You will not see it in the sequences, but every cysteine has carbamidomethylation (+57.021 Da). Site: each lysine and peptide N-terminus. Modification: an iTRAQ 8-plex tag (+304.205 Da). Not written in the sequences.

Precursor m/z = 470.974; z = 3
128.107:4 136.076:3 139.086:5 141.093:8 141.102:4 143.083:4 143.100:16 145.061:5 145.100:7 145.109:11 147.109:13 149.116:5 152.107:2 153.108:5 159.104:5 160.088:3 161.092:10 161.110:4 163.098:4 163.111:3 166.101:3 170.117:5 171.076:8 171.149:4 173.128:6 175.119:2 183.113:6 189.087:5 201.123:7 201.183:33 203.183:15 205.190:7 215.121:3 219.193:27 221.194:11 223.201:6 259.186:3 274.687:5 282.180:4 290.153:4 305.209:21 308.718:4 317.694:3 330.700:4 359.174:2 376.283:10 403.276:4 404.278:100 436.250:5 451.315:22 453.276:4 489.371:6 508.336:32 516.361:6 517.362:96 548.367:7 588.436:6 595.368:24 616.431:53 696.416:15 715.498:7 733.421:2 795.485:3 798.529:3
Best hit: VIVVTSGK
Posterior probability: 0.99
Bond coverage: 7 of 7; Protein match: Septum site-determining protein MinD (minD, B0JPY3); Protein positions: 4-11; Species: Microcystis aeruginosa; Order not fixed by the main ion series: none
Marked peaks:
451.315,y1
508.336,y2
595.368,y3
696.416,y4
795.485,y5
404.278,b1
517.362,b2
616.431,b3
715.498,b4
798.529,b5-18
376.283,a1
489.371,a2
588.436,a3
145.061,int. SG
161.092,int. TS-28
171.076,int. TS-18
173.128,int. VT-28
183.113,int. VT-18
189.087,int. TS
201.123,int. VT
305.209,whole tag

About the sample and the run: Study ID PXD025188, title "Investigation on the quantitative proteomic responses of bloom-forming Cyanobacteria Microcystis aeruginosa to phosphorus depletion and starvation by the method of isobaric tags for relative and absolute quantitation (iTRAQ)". Organism: Microcystis aeruginosa. Experimental condition: strain: FACHB-905; material: cells; medium: BG-11 with varied phosphorus; time: 7 days; mixed conditions: phosphorus 5.4 mg/L (2 replicates), 0.054 mg/L (3 replicates), 0 mg/L (3 replicates); fraction: SCX fraction 6. Protease: trypsin. Run on Q Exactive HF, fragmented with HCD.